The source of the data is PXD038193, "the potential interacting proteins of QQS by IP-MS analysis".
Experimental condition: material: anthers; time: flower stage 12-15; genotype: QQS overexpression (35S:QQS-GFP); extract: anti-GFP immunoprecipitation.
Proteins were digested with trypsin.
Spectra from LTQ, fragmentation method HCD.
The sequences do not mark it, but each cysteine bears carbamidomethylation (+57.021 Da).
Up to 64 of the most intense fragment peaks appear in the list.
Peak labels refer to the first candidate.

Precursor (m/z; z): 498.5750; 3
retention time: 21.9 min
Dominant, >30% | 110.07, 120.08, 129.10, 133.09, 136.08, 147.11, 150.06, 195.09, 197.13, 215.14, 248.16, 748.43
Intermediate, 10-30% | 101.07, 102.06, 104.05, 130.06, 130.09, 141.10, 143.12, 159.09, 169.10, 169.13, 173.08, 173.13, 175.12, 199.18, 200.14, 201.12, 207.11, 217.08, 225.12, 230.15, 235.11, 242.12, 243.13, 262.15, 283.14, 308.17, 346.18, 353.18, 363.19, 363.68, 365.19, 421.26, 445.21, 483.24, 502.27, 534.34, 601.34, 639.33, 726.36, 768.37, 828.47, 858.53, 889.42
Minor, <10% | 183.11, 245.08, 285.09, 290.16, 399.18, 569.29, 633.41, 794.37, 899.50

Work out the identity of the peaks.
{"175.12": "y1", "346.18": "y3", "483.24": "y4", "242.12": "y4 2+", "639.33": "y6", "726.36": "y7", "363.68": "y7 2+", "889.42": "y8", "445.21": "y8 2+", "243.13": "b2", "283.14": "y5-NH3 2+", "225.12": "b2-H2O", "353.18": "b3-H2O", "102.06": "a1", "215.14": "a2", "101.07": "immonium Q", "110.07": "immonium H", "120.08": "immonium F", "136.08": "immonium Y"}

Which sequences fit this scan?
ELQSFYSGVHGNR [99%]

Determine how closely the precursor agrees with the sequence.
The computed m/z is 498.5759; the error is therefore -1.8 ppm.

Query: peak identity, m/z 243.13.
m/z 243.13 represents b2, namely the first 2 residues (EL), charge 1+.